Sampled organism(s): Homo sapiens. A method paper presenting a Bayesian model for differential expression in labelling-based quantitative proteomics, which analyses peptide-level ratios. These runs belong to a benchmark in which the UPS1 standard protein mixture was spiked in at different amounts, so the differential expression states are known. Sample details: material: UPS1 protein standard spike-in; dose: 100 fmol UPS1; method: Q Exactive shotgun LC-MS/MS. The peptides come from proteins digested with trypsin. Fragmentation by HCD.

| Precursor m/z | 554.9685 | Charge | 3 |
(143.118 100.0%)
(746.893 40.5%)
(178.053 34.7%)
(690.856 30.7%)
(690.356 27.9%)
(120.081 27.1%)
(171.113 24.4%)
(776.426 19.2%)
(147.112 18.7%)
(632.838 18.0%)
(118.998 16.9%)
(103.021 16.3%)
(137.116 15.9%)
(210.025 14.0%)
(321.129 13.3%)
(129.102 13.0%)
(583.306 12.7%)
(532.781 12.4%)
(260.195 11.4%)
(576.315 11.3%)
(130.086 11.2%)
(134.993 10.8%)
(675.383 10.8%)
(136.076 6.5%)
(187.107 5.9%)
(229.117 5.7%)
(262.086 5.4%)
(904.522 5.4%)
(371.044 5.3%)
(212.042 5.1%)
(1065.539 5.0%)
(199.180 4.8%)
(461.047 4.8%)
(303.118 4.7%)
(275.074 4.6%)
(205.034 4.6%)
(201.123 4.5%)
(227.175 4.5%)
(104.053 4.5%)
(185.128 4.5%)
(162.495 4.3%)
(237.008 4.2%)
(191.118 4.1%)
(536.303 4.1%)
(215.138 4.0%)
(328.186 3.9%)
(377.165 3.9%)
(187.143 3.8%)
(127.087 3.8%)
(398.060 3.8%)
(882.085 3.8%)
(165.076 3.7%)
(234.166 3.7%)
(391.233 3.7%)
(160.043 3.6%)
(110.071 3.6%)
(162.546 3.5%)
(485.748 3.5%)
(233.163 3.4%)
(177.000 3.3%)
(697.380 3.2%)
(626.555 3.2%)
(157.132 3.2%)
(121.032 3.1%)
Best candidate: GLLDVTC[Carbamidomethyl]KTVANMIK
Assignment confidence: high
Modifications: carbamidomethylation on C7
Formula: C71H127N19O22S2
Theoretical neutral mass: 1661.8844 Da
Precursor mass error: -0.5 ppm
Explained intensity: 60%
Bond coverage: 12 of 14
Protein match: S-phase kinase-associated protein 1 (SKP1, P63208)
Location: 114-128
Observed mass: 1661.884 Da
Fragment ions: y1 147.112, y2 260.195, y3 391.233, y5 576.315, y6 675.383, y7 776.426, y8 904.522, y9^2+ 532.781, y10^2+ 583.306, y11^2+ 632.838, y12^2+ 690.356, y13^2+ 746.893, b2 171.113, y1-H2O 129.102, y1-NH3 130.086, b9-H2O^2+ 485.748, a2 143.118, int LL-CO 199.180, int VT 201.123, int LL 227.175, int LD 229.117, int TC[Carbamidomethyl] 262.086, int LDV 328.186, imm(M) 104.053, y12^2+ isotope 690.856